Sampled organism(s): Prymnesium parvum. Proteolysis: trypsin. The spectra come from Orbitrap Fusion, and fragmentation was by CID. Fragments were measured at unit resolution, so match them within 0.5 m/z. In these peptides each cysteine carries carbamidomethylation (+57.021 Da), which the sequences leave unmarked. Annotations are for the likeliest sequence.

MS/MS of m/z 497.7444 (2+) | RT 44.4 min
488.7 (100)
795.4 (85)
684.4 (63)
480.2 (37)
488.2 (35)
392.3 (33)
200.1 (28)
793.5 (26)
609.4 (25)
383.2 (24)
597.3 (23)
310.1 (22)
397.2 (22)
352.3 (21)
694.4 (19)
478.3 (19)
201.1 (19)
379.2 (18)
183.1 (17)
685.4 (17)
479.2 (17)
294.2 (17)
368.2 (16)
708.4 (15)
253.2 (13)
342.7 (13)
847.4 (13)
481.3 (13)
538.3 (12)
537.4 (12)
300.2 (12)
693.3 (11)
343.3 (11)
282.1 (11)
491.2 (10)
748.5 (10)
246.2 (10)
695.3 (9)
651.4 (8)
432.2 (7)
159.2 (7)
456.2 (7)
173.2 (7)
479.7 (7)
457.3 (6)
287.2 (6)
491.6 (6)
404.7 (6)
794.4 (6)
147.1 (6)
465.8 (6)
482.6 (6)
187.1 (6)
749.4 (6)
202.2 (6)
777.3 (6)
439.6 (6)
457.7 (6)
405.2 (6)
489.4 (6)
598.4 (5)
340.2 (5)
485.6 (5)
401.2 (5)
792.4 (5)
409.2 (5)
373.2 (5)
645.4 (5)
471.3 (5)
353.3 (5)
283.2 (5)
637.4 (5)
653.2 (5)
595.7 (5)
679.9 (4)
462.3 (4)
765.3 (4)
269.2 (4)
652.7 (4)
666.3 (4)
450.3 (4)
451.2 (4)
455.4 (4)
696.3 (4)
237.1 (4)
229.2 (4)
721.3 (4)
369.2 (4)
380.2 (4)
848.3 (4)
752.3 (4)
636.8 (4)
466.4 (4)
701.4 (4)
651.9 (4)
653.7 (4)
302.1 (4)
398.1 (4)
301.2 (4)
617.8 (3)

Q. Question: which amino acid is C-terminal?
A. K, lysine.

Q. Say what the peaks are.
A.
m/z 488.7: p-18^2+
m/z 795.4: y7
m/z 200.1: b2
m/z 609.4: y5
m/z 183.1: b2-17
m/z 294.2: y2
m/z 368.2: b4-18
m/z 708.4: y6
m/z 287.2: b3
m/z 147.1: y1
m/z 409.2: y3
m/z 269.2: b3-18
m/z 701.4: b7

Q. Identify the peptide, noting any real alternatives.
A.
1) AQSVLSDM(ox)K - 99%

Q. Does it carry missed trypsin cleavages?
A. Missed sites: 0.

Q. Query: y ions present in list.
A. y1, y2, y3, y5, y6 and y7.

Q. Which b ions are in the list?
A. b2, b3 and b7.

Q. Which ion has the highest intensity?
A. m/z 488.7 is identified as p-18^2+, representing the whole peptide after loss of water.